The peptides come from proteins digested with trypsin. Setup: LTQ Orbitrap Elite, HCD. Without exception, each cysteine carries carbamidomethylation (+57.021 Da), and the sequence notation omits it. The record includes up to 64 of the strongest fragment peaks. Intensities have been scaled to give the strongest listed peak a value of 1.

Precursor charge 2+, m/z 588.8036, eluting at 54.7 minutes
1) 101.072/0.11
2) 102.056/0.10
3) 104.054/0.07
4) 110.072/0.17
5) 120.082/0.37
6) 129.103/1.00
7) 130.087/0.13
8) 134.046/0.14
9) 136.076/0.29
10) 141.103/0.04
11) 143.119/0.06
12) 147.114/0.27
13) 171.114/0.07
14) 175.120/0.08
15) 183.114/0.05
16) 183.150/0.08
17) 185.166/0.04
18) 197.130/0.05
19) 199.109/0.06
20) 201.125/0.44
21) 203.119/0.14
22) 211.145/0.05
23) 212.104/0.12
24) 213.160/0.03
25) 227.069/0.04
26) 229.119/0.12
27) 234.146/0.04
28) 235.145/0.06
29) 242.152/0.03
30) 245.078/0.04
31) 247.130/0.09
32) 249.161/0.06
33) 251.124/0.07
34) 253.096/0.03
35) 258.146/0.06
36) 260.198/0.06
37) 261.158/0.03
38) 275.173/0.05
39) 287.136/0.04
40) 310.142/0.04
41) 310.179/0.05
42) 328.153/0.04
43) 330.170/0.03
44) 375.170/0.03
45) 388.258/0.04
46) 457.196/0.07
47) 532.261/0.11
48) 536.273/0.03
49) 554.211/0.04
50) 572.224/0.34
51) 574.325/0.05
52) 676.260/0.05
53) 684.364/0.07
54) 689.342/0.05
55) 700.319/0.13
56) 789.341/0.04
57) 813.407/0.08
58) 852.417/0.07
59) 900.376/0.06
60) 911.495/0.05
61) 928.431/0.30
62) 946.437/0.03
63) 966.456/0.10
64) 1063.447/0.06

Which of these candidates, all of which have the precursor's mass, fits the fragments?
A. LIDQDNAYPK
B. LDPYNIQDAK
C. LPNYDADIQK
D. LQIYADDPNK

C, that is, LPNYDADIQK.

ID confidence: near certain, 99%
Ions assigned:
129.103,y1-H2O
136.076,imm. Y
147.114,y1
130.087,y1-NH3
101.072,imm. Q
532.261,y9²⁺
966.456,y8
183.150,a2
852.417,y7
258.146,y2-NH3
689.342,y6
211.145,b2
676.260,internal PNYDAD
574.325,y5
275.173,y2
388.258,y3
789.341,b7
375.170,internal PNY
Apparently also in the isolation window: DLKPTEEDLD, 2+, precursor 587.78. Ions: y1 134.046, b2 229.119, y2 247.130, b6 684.364, b7 813.407, b8 928.431, y8 946.437